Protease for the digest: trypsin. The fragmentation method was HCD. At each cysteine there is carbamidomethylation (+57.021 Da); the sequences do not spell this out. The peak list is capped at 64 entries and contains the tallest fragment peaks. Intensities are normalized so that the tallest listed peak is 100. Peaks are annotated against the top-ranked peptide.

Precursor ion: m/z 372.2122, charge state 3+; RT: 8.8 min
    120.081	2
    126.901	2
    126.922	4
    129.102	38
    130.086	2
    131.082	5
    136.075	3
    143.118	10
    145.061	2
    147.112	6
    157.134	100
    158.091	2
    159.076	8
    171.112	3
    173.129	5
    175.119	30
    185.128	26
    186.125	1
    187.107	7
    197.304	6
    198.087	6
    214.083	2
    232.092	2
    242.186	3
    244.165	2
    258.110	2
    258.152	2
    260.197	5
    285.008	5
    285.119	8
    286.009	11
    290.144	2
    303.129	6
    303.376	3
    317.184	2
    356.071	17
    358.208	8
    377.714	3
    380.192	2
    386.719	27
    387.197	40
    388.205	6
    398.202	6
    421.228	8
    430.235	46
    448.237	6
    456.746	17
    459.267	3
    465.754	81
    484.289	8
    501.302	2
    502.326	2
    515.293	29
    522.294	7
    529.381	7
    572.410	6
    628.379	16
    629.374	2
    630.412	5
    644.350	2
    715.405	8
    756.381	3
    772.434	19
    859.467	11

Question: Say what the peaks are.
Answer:
175.119	y(1) +R
290.144	y(2) +D
387.197	y(3) +P
515.293	y(4) +K
258.152	y(4) 2+
628.379	y(5) +I
715.405	y(6) +S
358.208	y(6) 2+
772.434	y(7) +G
386.719	y(7) 2+
859.467	y(8) +S
430.235	y(8) 2+
465.754	y(9) 2+ +A
522.294	y(10) 2+ +L
185.128	b(2) +AL
158.091	y(1)-NH3
377.714	y(7)-H2O 2+
421.228	y(8)-H2O 2+
456.746	y(9)-H2O 2+
157.134	a(2)
131.082	AS-CO internal
145.061	SG internal
159.076	AS internal
214.083	SGS-H2O internal
232.092	SGS internal
242.186	IK internal
303.129	ASGS internal

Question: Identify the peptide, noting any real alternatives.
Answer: ALASGSIKPDR
Confidence: high
Not ruled out: n/a

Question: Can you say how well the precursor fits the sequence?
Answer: By calculation the m/z is 372.2120, which means an error of +0.5 ppm.

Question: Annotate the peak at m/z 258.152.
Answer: mz=258.152; ion=y(4) 2+; description=the last 4 residues (KPDR), charge 2+